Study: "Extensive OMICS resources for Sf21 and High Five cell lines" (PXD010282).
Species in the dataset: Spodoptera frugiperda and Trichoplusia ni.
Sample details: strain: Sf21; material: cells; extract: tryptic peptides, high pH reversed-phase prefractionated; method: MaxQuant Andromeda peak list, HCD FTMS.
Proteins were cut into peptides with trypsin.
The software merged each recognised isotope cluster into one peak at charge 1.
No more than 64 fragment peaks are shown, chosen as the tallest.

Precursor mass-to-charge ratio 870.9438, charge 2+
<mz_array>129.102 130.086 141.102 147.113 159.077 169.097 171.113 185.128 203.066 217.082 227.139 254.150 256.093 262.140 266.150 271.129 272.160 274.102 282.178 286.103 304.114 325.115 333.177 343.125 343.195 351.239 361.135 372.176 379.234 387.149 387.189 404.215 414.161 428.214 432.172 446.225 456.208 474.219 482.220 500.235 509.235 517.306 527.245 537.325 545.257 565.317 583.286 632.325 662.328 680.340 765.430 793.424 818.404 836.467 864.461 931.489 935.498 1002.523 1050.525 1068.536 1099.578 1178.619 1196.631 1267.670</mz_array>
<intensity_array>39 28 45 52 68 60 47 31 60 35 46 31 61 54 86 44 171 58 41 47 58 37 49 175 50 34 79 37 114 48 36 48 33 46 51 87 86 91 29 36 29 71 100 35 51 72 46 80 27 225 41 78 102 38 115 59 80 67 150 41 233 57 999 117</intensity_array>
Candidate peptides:
1. SDTGLAPPALWDLAADK - high, 99%
Share of listed intensity explained: 77%
Cleavages seen: 14 of 16
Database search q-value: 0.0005
Precursor neutral mass: 1739.873 Da
Cleavage: one end was not made by the enzyme
Order taken from the database: S1-D2, D12-L13
Fragment annotation: 1196.63 = y11, 1099.58 = y10, 680.34 = int. PPALWD, 343.13 = b4-H2O, 272.16 = int. TGL, 1267.67 = y12, 379.23 = int. LAPP, 818.40 = y7, 527.25 = b6-H2O, 474.22 = b5, 446.23 = a5, 456.21 = b5-H2O, 266.15 = int. APP, 632.33 = y6, 361.14 = b4, 565.32 = int. PPALW, 159.08 = int. TG, 1002.52 = y9, 256.09 = int. DTG-H2O, 169.10 = int. AP, 203.07 = b2, 931.49 = y8, 274.10 = int. DTG, 304.11 = b3, 1178.62 = y11-H2O, 262.14 = y2, 147.11 = y1, 545.26 = b6, 343.20 = int. TGLA, 333.18 = y3, 404.22 = y4, 171.11 = int. GL, 286.10 = b3-H2O, 583.29 = int. PALWD, 141.10 = int. AP-CO, 129.10 = y1-H2O, 387.19 = y4-NH3, 217.08 = int. DT, 254.15 = int. TGL-H2O, 185.13 = int. LA, 130.09 = y1-NH3